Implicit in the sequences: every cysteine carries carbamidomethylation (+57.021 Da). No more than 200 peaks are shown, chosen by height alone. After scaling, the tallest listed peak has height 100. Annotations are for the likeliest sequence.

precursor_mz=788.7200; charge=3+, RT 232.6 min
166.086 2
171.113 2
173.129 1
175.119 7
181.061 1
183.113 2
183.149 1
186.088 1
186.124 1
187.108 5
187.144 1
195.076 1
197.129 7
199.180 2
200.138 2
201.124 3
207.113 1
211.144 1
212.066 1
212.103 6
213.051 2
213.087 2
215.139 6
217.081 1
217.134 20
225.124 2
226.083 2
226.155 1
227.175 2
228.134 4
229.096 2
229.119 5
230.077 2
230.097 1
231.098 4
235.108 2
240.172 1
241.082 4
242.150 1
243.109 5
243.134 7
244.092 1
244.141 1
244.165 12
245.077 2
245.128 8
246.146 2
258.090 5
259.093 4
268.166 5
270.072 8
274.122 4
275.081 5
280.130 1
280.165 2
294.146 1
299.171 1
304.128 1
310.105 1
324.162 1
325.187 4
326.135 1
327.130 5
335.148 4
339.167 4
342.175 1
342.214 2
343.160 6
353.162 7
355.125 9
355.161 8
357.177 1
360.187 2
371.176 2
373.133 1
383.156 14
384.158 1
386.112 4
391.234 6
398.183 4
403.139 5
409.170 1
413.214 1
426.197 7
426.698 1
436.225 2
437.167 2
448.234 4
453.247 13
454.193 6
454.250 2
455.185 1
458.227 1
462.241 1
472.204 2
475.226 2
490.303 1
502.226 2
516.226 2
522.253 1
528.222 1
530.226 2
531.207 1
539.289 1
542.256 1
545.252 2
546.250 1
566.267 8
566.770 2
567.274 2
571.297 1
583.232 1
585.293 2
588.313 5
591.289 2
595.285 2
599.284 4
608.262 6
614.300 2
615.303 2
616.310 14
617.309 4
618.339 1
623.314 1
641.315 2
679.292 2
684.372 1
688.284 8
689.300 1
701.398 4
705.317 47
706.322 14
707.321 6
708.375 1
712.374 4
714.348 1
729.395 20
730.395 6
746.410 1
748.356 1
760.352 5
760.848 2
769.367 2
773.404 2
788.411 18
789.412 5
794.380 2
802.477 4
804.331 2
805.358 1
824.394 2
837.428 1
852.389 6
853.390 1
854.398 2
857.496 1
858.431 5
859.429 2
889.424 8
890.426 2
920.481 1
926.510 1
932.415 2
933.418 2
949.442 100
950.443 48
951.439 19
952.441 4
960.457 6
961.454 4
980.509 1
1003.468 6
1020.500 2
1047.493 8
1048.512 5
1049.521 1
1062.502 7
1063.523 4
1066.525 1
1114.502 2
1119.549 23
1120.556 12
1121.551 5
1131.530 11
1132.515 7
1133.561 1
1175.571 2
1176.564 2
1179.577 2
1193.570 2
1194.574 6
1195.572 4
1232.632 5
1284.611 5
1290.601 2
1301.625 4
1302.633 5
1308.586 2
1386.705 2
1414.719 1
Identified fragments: internal GL 171.11; y1 175.12; internal LP-CO 183.15; internal GQ 186.09; internal LP 211.14; internal PF-CO 217.13; internal GLG 228.13; internal PC-CO 230.10; a3 240.17; internal QL 242.15; internal NQ 243.11; internal PF 245.13; internal PC 258.09; b3 268.17; internal LC 274.12; internal CN 275.08; internal LGQ 299.17; b4 325.19; y2 335.15; y5++ 353.16; internal PCL 371.18; internal CNQ 403.14; internal NQLG 413.21; b5-NH3 436.23; y3 448.23; b5 453.25; b5 M+1 454.25; y7++ 475.23; internal LCNQ 516.23; internal PCLC 531.21; a6 588.31; b6-NH3 599.28; y4 608.26; b6 616.31; b6 M+1 617.31; y5-NH3 688.28; a7 701.40; y5 705.32; y5 M+1 706.32; y5 M+2 707.32; b7-NH3 712.37; b7 729.40; b7 M+1 730.40; y6 852.39; y6 M+1 853.39; b8 889.42; b8 M+1 890.43; y7-NH3 932.42; y7-NH3 M+1 933.42; y7 949.44; y7 M+1 950.44; y7 M+2 951.44; y7 M+3 952.44; b9 1003.47; y17++ 1048.51; b10-NH3 1114.50; y9 1119.55; y9 M+1 1120.56; y9 M+2 1121.55; b10 1131.53; y19++ 1133.56; y10 1232.63; b12-NH3 1284.61; b12 1301.63; b12 M+1 1302.63; b13 1414.72
Match: PGLGQYLCNQLGLPFPCLCR with an M+1 precursor
Confidence in the match: 90%
Mods: only the fixed ones | Formula: C104H163N29O28S3 | Calculated mass: 2362.1384 Da | Backbone bonds with an ion: 18 of 19 | Measured neutral mass: 2363.138 Da (M+1 peak)

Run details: Sample from Homo sapiens. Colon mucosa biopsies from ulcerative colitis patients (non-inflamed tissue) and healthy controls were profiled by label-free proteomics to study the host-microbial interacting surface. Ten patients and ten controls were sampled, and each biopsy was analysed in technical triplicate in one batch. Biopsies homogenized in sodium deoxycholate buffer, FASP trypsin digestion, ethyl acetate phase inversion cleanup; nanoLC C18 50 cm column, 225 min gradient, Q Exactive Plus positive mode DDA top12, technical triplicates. The proteins underwent trypsin digestion. MS2 fragmentation method: HCD.